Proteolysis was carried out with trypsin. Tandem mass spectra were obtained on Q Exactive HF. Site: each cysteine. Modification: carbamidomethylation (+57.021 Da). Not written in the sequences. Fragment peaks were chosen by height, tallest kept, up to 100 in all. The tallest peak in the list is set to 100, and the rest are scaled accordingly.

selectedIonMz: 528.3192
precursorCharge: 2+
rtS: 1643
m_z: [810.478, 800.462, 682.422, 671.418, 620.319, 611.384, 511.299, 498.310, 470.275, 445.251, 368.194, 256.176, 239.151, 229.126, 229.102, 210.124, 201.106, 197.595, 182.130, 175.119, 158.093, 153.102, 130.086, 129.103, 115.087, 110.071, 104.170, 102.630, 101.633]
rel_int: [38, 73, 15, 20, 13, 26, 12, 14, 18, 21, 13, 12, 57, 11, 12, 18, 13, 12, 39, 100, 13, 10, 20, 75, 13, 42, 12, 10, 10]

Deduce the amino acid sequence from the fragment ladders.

The precursor sits at m/z 528.3192 with charge 2+, so the neutral mass is 1054.624 Da.

Start at 19.018 (water plus a proton) and follow the y series from the C-terminus:
y1 175.119: +156.101 = R
y ion 445.251: +270.132 = a gap consistent with N + R
y ion 671.418: +226.167 = possibly L/I + L/I
y ion 800.462: +129.044 = E
Spacing between the final y ion and MH+: 255.17 = a gap consistent with R + V

From the N-terminus, the b series, with one proton (1.007) as its origin:
b2 256.176: +255.169 = a gap consistent with R + V
b ion 611.384: +355.208 = a stretch of undetermined residues
b ion 682.422: +71.038 = A
b ion 810.478: +128.056 = Q
Whole peptide (MH+, less water) minus the last b ion: 227.14 = a gap consistent with A + R, or L/I + N, or Q + V

Given the precursor mass, the b ion at 810.478 and the y ion at 175.119 break bonds that are 71.04 apart: A

Result: [255.169]E[226.167]AQAR, incomplete where a mass is shown.

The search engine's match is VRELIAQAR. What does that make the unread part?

The gap of 255.169 is VR, calculated 255.170.
The gap of 226.167 is LI, calculated 226.168.
Calculated mass 1054.625 Da; observed 1054.624 Da.

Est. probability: 0.99
Peak annotations: y1-17 at 158.093; y1 at 175.119; y2-17 at 229.126; b2-17 at 239.151; b2 at 256.176; b3-17 at 368.194; y4 at 445.251; y8-17^2 at 470.275; b5 at 611.384; y6 at 671.418; b6 at 682.422; y7 at 800.462; b7 at 810.478